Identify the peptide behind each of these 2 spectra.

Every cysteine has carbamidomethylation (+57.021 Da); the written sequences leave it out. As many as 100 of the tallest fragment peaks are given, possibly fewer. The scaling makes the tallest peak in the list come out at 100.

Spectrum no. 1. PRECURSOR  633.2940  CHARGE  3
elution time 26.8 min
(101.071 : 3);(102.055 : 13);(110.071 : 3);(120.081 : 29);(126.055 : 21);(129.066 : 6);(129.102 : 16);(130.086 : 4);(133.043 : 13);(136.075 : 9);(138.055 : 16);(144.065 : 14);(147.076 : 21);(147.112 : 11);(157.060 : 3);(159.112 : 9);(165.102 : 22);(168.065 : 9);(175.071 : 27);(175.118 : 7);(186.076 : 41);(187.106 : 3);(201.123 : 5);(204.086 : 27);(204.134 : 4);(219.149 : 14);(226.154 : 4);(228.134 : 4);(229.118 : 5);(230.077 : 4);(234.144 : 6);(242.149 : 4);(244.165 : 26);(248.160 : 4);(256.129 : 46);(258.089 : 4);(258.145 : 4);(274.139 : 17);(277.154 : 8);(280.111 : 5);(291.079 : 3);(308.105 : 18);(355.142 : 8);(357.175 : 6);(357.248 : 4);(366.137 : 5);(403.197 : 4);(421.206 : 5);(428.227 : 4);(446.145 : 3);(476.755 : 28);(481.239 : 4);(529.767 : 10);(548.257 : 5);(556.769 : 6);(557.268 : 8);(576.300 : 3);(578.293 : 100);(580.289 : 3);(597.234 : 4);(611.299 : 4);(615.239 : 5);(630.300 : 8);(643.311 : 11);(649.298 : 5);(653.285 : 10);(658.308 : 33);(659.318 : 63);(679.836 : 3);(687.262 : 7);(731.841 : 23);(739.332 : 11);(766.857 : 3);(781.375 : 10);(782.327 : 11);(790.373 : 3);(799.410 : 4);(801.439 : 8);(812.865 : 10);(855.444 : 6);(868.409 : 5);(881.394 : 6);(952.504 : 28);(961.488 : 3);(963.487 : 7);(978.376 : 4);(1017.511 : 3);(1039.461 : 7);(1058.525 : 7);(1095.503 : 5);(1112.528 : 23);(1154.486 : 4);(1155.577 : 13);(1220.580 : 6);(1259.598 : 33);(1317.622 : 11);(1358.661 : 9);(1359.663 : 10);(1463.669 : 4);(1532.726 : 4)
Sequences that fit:
  SSVFCPPCPKPTR, carrying O-linked sugar of composition HexNAc1Hex1 (+365.132 Da) at an undetermined site (confidence 0.90)
Interpreted peaks: 175.118 y_1+ | 855.444 y_7+ | 428.227 y_7++ | 952.504 y_8+ | 476.755 y_8++ | 1112.528 y_9+ | 556.769 y_9++ | 1259.598 y_10+ | 630.300 y_10++ | 1358.661 y_11+ | 679.836 y_11++ | 175.071 b_2+ | 274.139 b_3+ | 421.206 b_4+ | 1095.503 y_9-NH3+ | 548.257 y_9-NH3++ | 157.060 b_2-H2O+ | 256.129 b_3-H2O+ | 403.197 b_4-H2O+ | 147.076 a_2+ | 138.055 oxonium HexNAc fragment | 144.065 oxonium HexNAc fragment | 168.065 oxonium HexNAc-2H2O | 186.076 oxonium HexNAc-H2O | 204.086 oxonium HexNAc | 366.137 oxonium HexHexNAc | 868.409 Y1++ | 1532.726 Y0+ | 355.142 int. CPP | 580.289 int. PPCPK | 120.081 imm. F | 133.043 imm. C(cam) | 1359.663 y_11+ isotope

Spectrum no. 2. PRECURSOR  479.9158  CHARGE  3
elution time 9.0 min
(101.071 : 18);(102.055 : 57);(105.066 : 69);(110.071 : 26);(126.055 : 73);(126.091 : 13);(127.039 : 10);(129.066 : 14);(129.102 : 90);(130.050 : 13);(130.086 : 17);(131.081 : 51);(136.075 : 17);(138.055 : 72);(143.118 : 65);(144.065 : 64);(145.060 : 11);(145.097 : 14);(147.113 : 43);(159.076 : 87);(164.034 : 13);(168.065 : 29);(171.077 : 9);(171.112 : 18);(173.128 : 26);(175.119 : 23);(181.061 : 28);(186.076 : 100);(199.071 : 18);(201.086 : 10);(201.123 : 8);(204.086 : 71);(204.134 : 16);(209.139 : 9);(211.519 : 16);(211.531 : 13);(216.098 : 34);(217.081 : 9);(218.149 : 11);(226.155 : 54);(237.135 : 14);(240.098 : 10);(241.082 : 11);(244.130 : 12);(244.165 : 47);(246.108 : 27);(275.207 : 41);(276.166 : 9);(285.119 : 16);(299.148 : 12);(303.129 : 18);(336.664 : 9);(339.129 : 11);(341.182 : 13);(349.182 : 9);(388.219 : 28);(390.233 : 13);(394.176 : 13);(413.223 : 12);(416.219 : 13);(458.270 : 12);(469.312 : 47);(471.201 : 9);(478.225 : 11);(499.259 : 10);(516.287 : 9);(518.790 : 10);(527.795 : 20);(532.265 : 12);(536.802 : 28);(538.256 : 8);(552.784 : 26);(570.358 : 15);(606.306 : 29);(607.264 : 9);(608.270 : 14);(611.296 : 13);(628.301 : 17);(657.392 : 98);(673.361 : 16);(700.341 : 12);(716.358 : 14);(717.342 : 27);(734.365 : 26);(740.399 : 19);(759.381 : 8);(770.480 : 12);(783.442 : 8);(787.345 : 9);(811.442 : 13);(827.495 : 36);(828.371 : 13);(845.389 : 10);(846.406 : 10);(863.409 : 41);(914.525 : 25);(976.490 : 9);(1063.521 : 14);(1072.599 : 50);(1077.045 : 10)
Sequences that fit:
  TGSGISTPKPK, carrying O-linked sugar of composition HexNAc1Hex1 (+365.132 Da) at an undetermined site (confidence 0.90)
Interpreted peaks: 147.113 y_1+ | 244.165 y_2+ | 469.312 y_4+ | 570.358 y_5+ | 657.392 y_6+ | 770.480 y_7+ | 827.495 y_8+ | 914.525 y_9+ | 159.076 b_2+ | 246.108 b_3+ | 303.129 b_4+ | 129.102 y_1-H2O+ | 130.086 y_1-NH3+ | 226.155 y_2-H2O+ | 285.119 b_4-H2O+ | 131.081 a_2+ | 138.055 oxonium HexNAc fragment | 144.065 oxonium HexNAc fragment | 168.065 oxonium HexNAc-2H2O | 186.076 oxonium HexNAc-H2O | 204.086 oxonium HexNAc | 536.802 Y0++ | 1072.599 Y0+

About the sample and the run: The biological source of the sample is Actinia fragacea. Experimental condition: material: nematocysts; extract: SDT buffer protein extract, trypsin digest. The proteins had been digested by trypsin. The measurements were made on Q Exactive HF.